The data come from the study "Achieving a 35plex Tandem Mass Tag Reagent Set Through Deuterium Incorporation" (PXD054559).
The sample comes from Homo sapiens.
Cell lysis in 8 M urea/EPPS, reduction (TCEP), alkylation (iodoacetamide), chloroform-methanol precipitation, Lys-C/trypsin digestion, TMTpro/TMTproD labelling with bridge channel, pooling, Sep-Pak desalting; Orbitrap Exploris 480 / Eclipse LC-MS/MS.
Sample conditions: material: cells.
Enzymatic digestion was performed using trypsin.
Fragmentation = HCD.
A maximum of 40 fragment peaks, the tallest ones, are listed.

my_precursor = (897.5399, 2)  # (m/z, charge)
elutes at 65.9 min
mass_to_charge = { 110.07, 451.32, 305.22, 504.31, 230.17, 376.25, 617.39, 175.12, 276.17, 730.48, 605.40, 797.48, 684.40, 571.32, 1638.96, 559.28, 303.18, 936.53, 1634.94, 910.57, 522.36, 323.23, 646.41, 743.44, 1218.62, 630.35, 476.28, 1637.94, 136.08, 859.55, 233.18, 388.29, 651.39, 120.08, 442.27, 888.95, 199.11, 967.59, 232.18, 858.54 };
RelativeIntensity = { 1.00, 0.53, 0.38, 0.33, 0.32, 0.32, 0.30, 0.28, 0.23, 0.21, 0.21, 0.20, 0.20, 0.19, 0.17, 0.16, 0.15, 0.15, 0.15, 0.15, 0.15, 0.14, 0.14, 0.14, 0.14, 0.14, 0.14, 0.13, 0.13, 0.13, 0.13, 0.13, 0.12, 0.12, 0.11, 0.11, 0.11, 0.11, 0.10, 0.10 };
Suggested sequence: (tmtpro)-AQLLQGLDEAK(tmtpro)
Estimated confidence: highly likely
Cleavages seen: 8 of 10
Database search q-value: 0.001
Protein match: Centromere protein F (CENPF, P49454)
Residues: 2483-2493
Taxon: Homo sapiens
Precursor neutral mass: 1793.065 Da
Stretches of unproven order: G6-D8
Ions assigned: 451.32 (y1), 522.36 (y2), 651.39 (y3), 936.53 (y6), 376.25 (b1), 504.31 (b2), 617.39 (b3), 730.48 (b4), 858.54 (b5), 305.22 (cleaved tag)